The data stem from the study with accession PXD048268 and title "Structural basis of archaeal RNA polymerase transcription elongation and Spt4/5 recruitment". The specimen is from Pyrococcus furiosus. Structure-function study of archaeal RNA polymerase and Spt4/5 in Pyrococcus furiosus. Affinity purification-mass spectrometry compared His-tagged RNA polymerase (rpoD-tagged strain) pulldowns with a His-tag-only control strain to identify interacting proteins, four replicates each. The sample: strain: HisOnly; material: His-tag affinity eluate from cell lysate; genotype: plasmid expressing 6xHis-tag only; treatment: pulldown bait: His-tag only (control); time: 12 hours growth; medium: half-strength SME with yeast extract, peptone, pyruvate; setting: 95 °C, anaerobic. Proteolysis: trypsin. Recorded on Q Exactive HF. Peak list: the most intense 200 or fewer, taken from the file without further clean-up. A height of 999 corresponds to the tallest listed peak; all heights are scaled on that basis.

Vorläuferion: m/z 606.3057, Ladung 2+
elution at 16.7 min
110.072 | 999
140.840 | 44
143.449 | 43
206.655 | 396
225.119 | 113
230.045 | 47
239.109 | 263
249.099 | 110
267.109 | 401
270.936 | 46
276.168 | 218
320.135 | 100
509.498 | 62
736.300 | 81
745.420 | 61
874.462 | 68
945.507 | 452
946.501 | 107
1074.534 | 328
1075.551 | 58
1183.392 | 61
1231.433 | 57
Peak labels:
H immonium 110.072
y8 945.507
b2 267.109
y9 1074.534
y2 276.168
b2-H2O 249.099
b3-H2O 320.135
y7 874.462
y6 745.420
Interpretation: HEAEVLQETR (secure)
PTMs: none
Mass error: +2.2 ppm
Bond coverage: 5 of 9
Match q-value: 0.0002
Protein match: Putative [LysW]-L-2-aminoadipate/[LysW]-L-glutamate phosphate reductase (lysY, Q8U0B6)
Protein positions: 199-208
Organism: Pyrococcus furiosus
Order not shown by the fragments: V5-E8, T9-R10